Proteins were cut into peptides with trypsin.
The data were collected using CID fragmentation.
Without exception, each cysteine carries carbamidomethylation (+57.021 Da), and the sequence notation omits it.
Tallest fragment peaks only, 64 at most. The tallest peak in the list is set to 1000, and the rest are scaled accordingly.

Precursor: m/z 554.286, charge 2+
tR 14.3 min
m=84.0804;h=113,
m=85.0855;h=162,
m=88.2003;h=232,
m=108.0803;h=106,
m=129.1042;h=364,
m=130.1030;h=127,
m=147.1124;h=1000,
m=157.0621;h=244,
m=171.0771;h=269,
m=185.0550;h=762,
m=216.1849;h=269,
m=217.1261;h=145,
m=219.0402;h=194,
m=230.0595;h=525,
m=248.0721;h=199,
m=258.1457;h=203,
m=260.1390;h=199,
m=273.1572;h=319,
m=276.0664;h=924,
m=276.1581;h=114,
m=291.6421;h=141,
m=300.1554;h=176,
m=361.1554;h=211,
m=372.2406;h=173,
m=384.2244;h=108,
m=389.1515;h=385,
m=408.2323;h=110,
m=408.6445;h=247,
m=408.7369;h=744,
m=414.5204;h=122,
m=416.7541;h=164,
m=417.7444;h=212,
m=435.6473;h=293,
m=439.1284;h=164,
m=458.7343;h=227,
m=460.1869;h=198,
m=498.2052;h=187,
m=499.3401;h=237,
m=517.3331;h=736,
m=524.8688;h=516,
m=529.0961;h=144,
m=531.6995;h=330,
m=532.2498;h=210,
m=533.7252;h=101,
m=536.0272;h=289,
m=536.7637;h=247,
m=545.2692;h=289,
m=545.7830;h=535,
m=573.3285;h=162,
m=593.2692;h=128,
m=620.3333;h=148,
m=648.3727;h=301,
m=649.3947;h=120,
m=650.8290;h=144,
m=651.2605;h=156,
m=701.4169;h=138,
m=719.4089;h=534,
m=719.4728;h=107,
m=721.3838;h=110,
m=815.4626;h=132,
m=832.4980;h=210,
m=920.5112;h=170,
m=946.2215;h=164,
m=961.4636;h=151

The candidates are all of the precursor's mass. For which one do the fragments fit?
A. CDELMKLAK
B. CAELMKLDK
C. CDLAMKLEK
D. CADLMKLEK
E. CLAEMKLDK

Answer: C, CDLAMKLEK. Tally of matched b and y ions: 5 for A, 2 for B, 11 for C, 6 for D and 2 for E.

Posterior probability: 0.99
Fragment annotation: [(84.0804, "imm K-NH3"), (129.1042, "y1-H2O"), (147.1124, "y1"), (248.0721, "a2"), (258.1457, "y2-H2O"), (276.0664, "b2"), (276.1581, "y2"), (300.1554, "int DLA"), (361.1554, "a3"), (389.1515, "b3"), (408.2323, "y7-NH3++"), (416.7541, "y7++"), (460.1869, "b4"), (517.3331, "y4"), (545.2692, "prec-H2O++"), (648.3727, "y5"), (719.4089, "y6"), (815.4626, "y7-NH3"), (832.4980, "y7"), (961.4636, "b8")]